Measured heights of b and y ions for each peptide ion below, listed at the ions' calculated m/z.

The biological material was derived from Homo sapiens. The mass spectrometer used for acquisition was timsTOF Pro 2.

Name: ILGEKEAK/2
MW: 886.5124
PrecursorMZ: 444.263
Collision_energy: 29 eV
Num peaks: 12
218.150 3 y2
227.175 2 b2
284.197 3 b3
347.193 11 y3
413.239 5 b4
475.287 27 y4
541.334 4 b5
604.330 7 y5
661.352 100 y6
670.377 5 b6
741.414 2 b7
774.436 43 y7

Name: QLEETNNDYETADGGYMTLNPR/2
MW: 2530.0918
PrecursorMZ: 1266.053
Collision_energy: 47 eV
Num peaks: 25
272.172 77 y2
371.193 58 b3
386.215 72 y3
499.299 46 y4
500.235 43 b4
600.346 73 y5
601.283 55 b5
715.326 50 b6
731.387 49 y6
829.369 35 b7
894.450 25 y7
944.396 35 b8
951.472 38 y8
1008.493 100 y9
1107.459 5 b9
1123.520 27 y10
1194.557 20 y11
1236.501 42 b10
1295.605 34 y12
1337.549 15 b11
1408.586 25 b12
1424.647 53 y13
1523.613 20 b13
1587.711 35 y14
1637.656 12 b15

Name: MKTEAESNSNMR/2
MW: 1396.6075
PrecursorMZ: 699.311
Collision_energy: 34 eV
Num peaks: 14
260.143 10 b2
361.190 91 b3
420.202 82 y3
490.233 50 b4
507.234 87 y4
621.277 50 y5
690.313 85 b6
708.309 100 y6
837.352 64 y7
908.389 94 y8
978.420 12 b9
1037.432 50 y9
1138.479 65 y10
1266.574 43 y11

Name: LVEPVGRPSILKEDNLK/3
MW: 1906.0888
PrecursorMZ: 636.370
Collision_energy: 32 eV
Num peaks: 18
260.197 27 y2
374.240 30 y3
430.248 46 y7++
489.267 74 y4
578.832 4 y10++
595.345 19 b6
618.309 31 y5
685.394 33 y12++
734.928 40 y13++
746.404 20 y6
783.454 100 y14++
847.975 68 y15++
848.499 25 b8
859.488 17 y7
897.510 27 y16++
935.531 23 b9
972.572 14 y8
1156.657 7 y10